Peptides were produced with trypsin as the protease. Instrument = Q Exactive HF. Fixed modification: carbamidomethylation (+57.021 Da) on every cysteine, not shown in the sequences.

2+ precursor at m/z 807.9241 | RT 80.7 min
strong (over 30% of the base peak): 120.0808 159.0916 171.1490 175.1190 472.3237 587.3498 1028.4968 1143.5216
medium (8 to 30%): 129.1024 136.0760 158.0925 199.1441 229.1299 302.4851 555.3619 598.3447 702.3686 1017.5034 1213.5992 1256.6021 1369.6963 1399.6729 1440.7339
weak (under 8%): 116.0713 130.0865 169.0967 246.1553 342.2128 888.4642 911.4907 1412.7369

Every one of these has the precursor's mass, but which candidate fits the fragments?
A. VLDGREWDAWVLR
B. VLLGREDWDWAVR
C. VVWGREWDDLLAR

Candidate C. b and y ions matched to peaks: 2 for A, 2 for B and 14 for C.

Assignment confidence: firm
Assignments: 472.32 -> y4 | 1143.52 -> b9 | 175.12 -> y1 | 1028.50 -> b8 | 587.35 -> y5 | 159.09 -> imm. W | 171.15 -> a2 | 1213.60 -> y10-NH3 | 1399.67 -> y11-NH3 | 1017.50 -> y8 | 1256.60 -> b10 | 1440.73 -> b12 | 1369.70 -> b11 | 158.09 -> y1-NH3 | 199.14 -> b2 | 598.34 -> b5 | 229.13 -> y2-NH3 | 702.37 -> y6 | 1412.74 -> a12 | 888.46 -> y7 | 342.21 -> y3-NH3 | 246.16 -> y2